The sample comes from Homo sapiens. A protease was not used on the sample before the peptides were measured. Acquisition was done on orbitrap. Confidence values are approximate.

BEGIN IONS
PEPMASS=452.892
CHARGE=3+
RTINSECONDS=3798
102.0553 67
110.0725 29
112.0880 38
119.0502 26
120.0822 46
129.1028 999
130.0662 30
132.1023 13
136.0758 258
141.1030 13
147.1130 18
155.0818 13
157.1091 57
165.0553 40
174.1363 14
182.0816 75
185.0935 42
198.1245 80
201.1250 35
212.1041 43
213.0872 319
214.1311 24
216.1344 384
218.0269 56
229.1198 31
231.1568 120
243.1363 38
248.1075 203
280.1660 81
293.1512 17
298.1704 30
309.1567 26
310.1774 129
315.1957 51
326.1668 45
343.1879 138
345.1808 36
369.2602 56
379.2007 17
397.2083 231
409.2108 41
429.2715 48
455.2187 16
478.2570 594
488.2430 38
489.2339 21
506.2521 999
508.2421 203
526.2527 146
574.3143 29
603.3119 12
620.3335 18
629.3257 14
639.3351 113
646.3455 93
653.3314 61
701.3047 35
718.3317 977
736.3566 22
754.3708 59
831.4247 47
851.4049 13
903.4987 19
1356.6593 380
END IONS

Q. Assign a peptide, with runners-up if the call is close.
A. RWYPDLESKY
Confidence in the match: high, 99%
Close rivals: none in contention

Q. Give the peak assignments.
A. imm E at 102.0553 | imm R-17 at 112.0880 | imm Y at 136.0758 | y_1 at 182.0816 | PD-28 internal at 185.0935 | SK-18 internal at 198.1245 | DL-28 internal at 201.1250 | PD internal at 213.0872 | SK internal at 216.1344 | DL internal at 229.1198 | LE internal at 243.1363 | y_2-17 at 293.1512 | y_2 at 310.1774 | a_2 at 315.1957 | b_2 at 343.1879 | y_3-18 at 379.2007 | y_3 at 397.2083 | a_3 at 478.2570 | b_3-18 at 488.2430 | YPDL internal at 489.2339 | b_3 at 506.2521 | y_4-18 at 508.2421 | y_4 at 526.2527 | b_4 at 603.3119 | y_5 at 639.3351 | b_5-17 at 701.3047 | b_5 at 718.3317 | y_6-18 at 736.3566 | y_6 at 754.3708 | b_6 at 831.4247 | precursor at 1356.6593

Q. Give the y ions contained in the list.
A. y1, y2, y3, y4, y5 and y6.